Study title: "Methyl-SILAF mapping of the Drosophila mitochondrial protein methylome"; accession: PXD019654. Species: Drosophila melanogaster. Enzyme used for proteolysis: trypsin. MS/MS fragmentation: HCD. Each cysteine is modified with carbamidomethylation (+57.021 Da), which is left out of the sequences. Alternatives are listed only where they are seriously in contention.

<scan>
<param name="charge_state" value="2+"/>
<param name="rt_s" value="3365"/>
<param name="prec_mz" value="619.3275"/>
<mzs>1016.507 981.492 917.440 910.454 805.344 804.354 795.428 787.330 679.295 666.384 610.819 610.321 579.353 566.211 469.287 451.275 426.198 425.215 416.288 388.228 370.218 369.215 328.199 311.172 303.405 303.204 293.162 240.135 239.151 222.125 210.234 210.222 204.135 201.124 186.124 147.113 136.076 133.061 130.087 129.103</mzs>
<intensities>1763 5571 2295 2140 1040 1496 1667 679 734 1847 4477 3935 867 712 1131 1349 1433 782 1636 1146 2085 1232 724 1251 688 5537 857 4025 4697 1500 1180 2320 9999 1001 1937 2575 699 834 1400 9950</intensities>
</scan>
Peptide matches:
1) QKADESYIVGK, probability 0.99
Monoisotopic mass: 1236.6350 Da
Share of listed intensity explained: 81%
Protein: Pyruvate carboxylase (Pcb, Q0E9E2)
Location: 80-90
Taxon: Drosophila melanogaster
Fragment annotation: 129.103 y1-H2O+; 130.087 y1-NH3+; 136.076 Imm-Y; 147.113 y1+; 186.124 y2-H2O+; 204.135 y2+; 239.151 b2-H2O+; 240.135 b2-NH3+; 303.204 y3+; 311.172 b3-NH3+; 328.199 b3+; 416.288 y4+; 425.215 b4-H2O+; 426.198 b4-NH3+; 579.353 y5+; 610.321 precursor-H2O++; 610.819 precursor-NH3++; 666.384 y6+; 795.428 y7+; 804.354 b7-H2O+; 805.344 b7-NH3+; 910.454 y8+; 917.440 b8-H2O+; 981.492 y9+; 1016.507 b9-H2O+